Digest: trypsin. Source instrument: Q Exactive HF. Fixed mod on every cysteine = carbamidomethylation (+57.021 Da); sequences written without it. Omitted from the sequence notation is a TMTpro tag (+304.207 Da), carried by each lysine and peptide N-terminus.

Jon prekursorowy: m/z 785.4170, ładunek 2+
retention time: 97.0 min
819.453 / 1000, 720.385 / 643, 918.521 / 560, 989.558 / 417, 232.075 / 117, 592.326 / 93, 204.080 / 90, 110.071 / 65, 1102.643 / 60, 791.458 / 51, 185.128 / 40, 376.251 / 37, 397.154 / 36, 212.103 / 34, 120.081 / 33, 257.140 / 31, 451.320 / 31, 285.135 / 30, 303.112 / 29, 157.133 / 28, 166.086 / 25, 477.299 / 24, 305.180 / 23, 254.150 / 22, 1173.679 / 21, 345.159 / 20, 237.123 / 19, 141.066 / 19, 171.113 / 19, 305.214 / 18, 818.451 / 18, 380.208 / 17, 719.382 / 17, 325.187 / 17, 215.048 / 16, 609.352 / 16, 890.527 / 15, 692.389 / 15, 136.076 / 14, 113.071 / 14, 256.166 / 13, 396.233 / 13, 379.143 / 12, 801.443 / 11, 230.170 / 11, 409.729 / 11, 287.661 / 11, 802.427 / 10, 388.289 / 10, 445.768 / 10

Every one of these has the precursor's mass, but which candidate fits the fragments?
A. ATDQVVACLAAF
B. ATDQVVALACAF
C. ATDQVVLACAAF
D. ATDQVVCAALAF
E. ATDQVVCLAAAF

B, peptide ATDQVVALACAF.

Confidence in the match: near certain
Identified fragments:
120.081 → immonium F
157.133 → AL-CO internal
166.086 → y1
171.113 → VA internal
185.128 → AL internal
204.080 → AC-CO internal
232.075 → AC internal
237.123 → y2
256.166 → ALA internal
303.112 → ACA internal
305.214 → intact tag
345.159 → LAC internal
376.251 → b1
379.143 → y3-H2O
397.154 → y3
477.299 → b2
592.326 → b3
692.389 → a4
720.385 → b4
791.458 → a5
801.443 → b5-H2O
802.427 → b5-NH3
819.453 → b5
890.527 → a6
918.521 → b6
989.558 → b7
1102.643 → b8
1173.679 → b9